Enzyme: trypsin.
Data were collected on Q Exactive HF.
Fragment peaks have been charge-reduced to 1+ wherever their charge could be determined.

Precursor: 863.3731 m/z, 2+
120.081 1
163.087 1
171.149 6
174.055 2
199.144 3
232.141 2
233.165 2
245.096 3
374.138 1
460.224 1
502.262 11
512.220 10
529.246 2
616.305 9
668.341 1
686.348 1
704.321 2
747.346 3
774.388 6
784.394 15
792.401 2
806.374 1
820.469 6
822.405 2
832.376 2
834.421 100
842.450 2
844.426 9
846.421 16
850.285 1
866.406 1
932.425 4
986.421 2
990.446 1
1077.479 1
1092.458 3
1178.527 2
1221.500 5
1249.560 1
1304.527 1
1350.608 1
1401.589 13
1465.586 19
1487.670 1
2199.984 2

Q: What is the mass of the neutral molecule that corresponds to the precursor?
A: Neutral mass: 1724.732 Da; formula: (m/z − 1.00728) × 2.

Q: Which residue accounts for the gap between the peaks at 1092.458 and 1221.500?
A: Observed difference: 129.042. Matching residue: glutamate (E). Residue mass: 129.043.

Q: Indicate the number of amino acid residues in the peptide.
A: It has 15 residues.

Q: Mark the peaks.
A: 232.141 (y2); 616.305 (y6); 747.346 (y7); 932.425 (y9); 1092.458 (y10); 1221.500 (y11); 1465.586 (y13); 1401.589 (y13-CH4SO); 233.165 (a2); 120.081 (imm(F))

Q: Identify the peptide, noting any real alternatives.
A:
1. FLPM[+15.9949]EC[+57.0215]GQMPTGEGR: secure, 99%

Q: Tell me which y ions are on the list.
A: y2, y6, y7, y9, y10, y11 and y13.

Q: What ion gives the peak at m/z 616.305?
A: That's y6 at m/z 616.305, in other words the last 6 residues (PTGEGR), charge 1+.

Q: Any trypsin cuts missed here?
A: Missed cleavages: none.